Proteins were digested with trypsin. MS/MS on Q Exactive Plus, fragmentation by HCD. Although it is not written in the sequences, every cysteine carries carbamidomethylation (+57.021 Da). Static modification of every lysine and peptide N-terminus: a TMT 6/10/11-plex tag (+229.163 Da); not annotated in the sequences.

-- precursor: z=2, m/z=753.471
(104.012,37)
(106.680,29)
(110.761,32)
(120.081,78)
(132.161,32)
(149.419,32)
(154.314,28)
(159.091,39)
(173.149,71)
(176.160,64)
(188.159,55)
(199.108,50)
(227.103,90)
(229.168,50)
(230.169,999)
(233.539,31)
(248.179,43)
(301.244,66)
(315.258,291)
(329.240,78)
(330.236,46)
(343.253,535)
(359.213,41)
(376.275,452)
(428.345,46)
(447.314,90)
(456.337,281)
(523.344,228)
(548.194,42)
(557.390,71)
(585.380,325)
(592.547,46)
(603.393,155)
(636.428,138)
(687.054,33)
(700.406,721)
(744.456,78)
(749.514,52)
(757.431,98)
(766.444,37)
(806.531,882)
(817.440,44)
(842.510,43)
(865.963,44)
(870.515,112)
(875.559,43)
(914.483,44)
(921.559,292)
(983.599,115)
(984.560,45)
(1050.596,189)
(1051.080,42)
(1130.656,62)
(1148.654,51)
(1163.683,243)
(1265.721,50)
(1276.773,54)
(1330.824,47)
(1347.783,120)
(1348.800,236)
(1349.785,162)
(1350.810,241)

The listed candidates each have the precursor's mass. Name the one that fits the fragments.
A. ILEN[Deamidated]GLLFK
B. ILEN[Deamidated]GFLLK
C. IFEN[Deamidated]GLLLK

The answer is ILEN[Deamidated]GLLFK, option A.

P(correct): 99%
Fragment assignments:
- immonium F, 120.081
- whole tag, 230.169
- a1, 315.258
- b1, 343.253
- y1, 376.275
- a2, 428.345
- b2, 456.337
- y2, 523.344
- a3, 557.390
- b3, 585.380
- y3, 636.428
- b4, 700.406
- p-18^2+, 744.456
- y4, 749.514
- b5, 757.431
- y5, 806.531
- b6, 870.515
- y6, 921.559
- b7, 983.599
- y7, 1050.596
- b8, 1130.656
- y8, 1163.683